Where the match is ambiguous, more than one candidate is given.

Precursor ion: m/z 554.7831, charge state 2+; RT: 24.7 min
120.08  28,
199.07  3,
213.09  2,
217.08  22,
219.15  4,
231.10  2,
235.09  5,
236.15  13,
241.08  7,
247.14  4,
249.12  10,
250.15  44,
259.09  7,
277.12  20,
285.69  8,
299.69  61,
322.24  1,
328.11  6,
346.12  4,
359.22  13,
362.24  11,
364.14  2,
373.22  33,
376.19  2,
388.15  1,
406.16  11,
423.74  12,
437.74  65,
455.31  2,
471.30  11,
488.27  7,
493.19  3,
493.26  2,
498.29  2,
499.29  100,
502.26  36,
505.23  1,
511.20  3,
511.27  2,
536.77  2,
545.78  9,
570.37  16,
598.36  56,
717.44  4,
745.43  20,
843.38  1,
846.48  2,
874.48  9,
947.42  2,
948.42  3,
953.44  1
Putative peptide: [+304.2071]-GHVFEES, probability 99%
Modifications: a TMTpro tag on the N-terminus
Chemical formula: C43[13C]7H74N10[15N]2O16
Calculated monoisotopic mass: 1107.5521 Da
Precursor error: -0.4 ppm
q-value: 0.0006
Protein match: Elongation factor 2 (Eef2, P58252)
Taxon: Mus musculus
Measured neutral mass: 1107.552 Da
Specificity: one end was not made by the enzyme
Interpreted peaks:
immonium F 120.08
y2-H2O 217.08
internal VF-CO 219.15
internal EE-CO 231.10
y2 235.09
internal EE-H2O 241.08
internal VF 247.14
internal FE-CO 249.12
internal EE 259.09
internal FE 277.12
y3-H2O 346.12
b1 362.24
y3 364.14
b4++ 373.22
internal VFE 376.19
internal FEE-H2O 388.15
internal FEE 406.16
b5++ 437.74
a2 471.30
y4-H2O 493.19
b6-H2O++ 493.26
b2 499.29
b6++ 502.26
internal VFEE 505.23
y4 511.20
prec-H2O++ 545.78
a3 570.37
b3 598.36
a4 717.44
b4 745.43
a5 846.48
b5 874.48

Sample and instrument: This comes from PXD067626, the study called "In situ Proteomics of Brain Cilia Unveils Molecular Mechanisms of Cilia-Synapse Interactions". The sample originates from Mus musculus. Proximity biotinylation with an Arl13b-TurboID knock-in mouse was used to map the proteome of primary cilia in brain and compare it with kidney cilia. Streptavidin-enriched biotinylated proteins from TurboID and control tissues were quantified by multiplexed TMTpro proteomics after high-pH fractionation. Conditions of this sample: extract: streptavidin-enriched biotinylated proteins; fraction: fraction 2. Protein cleavage by trypsin. Fragmentation was done with HCD.